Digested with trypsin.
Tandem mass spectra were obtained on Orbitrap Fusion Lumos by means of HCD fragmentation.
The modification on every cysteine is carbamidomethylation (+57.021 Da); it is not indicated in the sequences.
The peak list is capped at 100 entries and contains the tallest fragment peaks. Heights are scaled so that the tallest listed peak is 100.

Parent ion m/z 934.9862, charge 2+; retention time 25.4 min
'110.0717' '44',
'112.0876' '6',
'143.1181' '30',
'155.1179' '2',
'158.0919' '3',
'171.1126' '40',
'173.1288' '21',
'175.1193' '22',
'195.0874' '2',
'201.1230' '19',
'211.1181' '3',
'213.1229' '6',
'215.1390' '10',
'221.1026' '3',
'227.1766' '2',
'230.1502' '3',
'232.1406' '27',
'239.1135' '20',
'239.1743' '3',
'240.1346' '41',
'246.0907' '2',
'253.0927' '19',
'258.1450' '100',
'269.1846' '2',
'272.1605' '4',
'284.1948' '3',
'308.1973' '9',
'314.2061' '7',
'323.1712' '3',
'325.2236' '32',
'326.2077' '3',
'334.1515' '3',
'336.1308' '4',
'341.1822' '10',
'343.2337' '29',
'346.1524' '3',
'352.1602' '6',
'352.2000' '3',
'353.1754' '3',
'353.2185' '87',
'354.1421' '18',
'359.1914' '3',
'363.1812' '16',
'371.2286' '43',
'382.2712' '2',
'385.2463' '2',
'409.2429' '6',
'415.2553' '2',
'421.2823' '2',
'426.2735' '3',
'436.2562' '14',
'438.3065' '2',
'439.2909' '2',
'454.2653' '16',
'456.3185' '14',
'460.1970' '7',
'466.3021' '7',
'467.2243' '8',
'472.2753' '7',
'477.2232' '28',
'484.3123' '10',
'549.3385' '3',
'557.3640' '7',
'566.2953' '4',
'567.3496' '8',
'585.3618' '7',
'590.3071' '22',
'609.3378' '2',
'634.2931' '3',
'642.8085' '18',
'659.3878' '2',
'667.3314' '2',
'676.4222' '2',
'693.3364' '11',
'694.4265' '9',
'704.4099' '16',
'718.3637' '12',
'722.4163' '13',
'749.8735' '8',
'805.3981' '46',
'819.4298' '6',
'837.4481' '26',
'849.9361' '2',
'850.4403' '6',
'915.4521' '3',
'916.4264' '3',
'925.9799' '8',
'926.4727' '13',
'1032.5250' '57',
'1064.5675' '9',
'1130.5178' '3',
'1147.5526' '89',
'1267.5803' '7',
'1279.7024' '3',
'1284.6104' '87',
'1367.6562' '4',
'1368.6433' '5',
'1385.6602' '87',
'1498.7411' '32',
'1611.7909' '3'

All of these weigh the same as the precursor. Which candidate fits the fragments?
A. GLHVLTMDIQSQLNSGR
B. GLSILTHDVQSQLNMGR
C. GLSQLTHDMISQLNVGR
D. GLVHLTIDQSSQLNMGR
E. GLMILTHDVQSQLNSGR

GLSILTHDVQSQLNMGR, option B. Counting the matched b and y ions gives 5 for A, 24 for B, 6 for C, 11 for D and 5 for E.

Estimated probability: 99%
Assigned peaks: immonium H = 110.07, immonium R-NH3 = 112.09, a2 = 143.12, y1-NH3 = 158.09, b2 = 171.11, int LS-CO = 173.13, y1 = 175.12, int LS = 201.12, int TH-CO = 211.12, int LT = 215.14, int TH-H2O = 221.10, int IL = 227.18, a3 = 230.15, y2 = 232.14, int TH = 239.11, b3-H2O = 240.13, int NM = 246.09, int HD = 253.09, b3 = 258.15, int LSI = 314.21, int THD-H2O = 336.13, a4 = 343.23, y3-NH3 = 346.15, int HDV = 352.16, int LTH = 352.20, b4-H2O = 353.22, int THD = 354.14, y3 = 363.18, b4 = 371.23, int SILT = 415.26, a5 = 456.32, y4-NH3 = 460.20, b5-H2O = 466.30, int LTHD = 467.22, y4 = 477.22, b5 = 484.31, a6 = 557.36, b6-H2O = 567.35, b6 = 585.36, y5 = 590.31, y11-NH3++ = 634.29, y11++ = 642.81, y12++ = 693.34, a7 = 694.43, b7-H2O = 704.41, y6 = 718.36, b7 = 722.42, y13++ = 749.87, y7 = 805.40, b8 = 837.45, y15++ = 849.94, y8-H2O = 915.45, y8-NH3 = 916.43, p-H2O++ = 925.98, p-NH3++ = 926.47, y9 = 1032.53, b10 = 1064.57, y10-NH3 = 1130.52, y10 = 1147.55, y11-NH3 = 1267.58, y11 = 1284.61, y12-H2O = 1367.66, y12-NH3 = 1368.64, y12 = 1385.66, y13 = 1498.74